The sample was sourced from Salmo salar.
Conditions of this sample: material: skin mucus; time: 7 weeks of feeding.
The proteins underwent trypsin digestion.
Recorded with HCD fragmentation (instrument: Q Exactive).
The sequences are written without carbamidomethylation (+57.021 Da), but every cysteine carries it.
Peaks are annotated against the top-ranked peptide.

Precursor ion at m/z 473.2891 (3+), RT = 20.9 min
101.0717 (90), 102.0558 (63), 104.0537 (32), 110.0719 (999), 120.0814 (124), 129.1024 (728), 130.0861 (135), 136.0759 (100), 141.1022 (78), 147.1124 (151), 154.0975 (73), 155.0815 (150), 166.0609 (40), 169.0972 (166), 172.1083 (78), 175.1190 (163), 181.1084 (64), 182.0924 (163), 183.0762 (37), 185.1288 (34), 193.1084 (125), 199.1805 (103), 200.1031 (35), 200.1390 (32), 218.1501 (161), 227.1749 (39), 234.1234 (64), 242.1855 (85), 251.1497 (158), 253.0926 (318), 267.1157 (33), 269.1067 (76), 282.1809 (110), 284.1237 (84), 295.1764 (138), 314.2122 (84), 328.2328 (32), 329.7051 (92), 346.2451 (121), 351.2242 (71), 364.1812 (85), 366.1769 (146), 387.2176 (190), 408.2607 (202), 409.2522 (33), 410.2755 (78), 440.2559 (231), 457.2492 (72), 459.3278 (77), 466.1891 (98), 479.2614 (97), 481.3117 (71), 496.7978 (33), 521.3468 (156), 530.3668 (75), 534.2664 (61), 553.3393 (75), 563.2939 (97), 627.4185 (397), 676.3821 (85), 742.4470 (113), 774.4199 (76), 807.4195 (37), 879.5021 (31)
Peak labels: y1 at 147.1124; y2 at 218.1501; y3 at 346.2451; y4 at 459.3278; y5 at 530.3668; y6 at 627.4185; y6++ at 314.2122; y7 at 742.4470; y8 at 879.5021; y8++ at 440.2559; y9++ at 496.7978; y10++ at 553.3393; b2 at 200.1031; y1-H2O at 129.1024; y1-NH3 at 130.0861; y2-H2O at 200.1390; y3-H2O at 328.2328; b2-H2O at 182.0924; b2-NH3 at 183.0762; b3-H2O at 295.1764; b4-H2O at 408.2607; b5-H2O at 521.3468; b6-H2O++ at 329.7051; b7-NH3 at 774.4199; b7-H2O++ at 387.2176; a1 at 101.0717; a2 at 172.1083; internal PA-CO at 141.1022; internal PA at 169.0972; internal AI at 185.1288; internal IL-CO at 199.1805; internal IL at 227.1749; internal IK at 242.1855; internal LH at 251.1497; internal HD at 253.0926; internal PAI at 282.1809; internal DPA at 284.1237; internal LHD at 366.1769; internal PAIK at 410.2755; internal LLHD at 479.2614; internal PAIKA at 481.3117; H immonium at 110.0719
Potential peptides:
#1 QAILLHDPAIKAK (confident, 99%)
Modified residues: none
Elemental formula: C65H112N18O17
Theoretical neutral mass: 1416.8453 Da
Backbone bonds with an ion: 11 of 12
Order taken from the database: Q1-A2